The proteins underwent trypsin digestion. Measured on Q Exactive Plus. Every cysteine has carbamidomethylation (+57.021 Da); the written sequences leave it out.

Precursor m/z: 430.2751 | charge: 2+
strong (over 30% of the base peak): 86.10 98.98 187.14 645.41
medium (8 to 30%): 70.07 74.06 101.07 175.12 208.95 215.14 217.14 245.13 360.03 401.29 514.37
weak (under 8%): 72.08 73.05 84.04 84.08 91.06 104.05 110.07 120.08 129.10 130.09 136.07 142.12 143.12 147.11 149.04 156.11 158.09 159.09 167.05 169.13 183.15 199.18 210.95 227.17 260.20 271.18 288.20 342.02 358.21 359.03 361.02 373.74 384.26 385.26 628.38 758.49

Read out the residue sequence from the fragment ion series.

From precursor m/z 430.2751 and charge 2+, the neutral mass comes to 858.536 Da.

y fragments, read from the C-terminus, starting with one water and one proton (19.018):
y1 175.12: +156.10 = R
y2 288.20: +113.08 = L/I
y3 401.29: +113.09 = L/I
y4 514.37: +113.08 = L/I
y5 645.41: +131.04 = M
y6 758.49: +113.08 = L/I
Between the last y ion and the whole peptide (MH+): 101.05 = T

So the match is TLMLLLR, and its mass works out to 858.536 Da. Note that the steps do not separate L from I.

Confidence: 99%
Ions assigned: y1 175.12, y2 288.20, y3 401.29, y4 514.37, y5 645.41, y6 758.49, b2 215.14, y1-NH3 158.09, y2-NH3 271.18, y3-NH3 384.26, y5-NH3 628.38, a1 74.06, a2 187.14, internal LL-CO 199.18, internal LM-CO 217.14, internal LL 227.17, internal LM 245.13, internal LML 358.21, imm. L/I 86.10, imm. M 104.05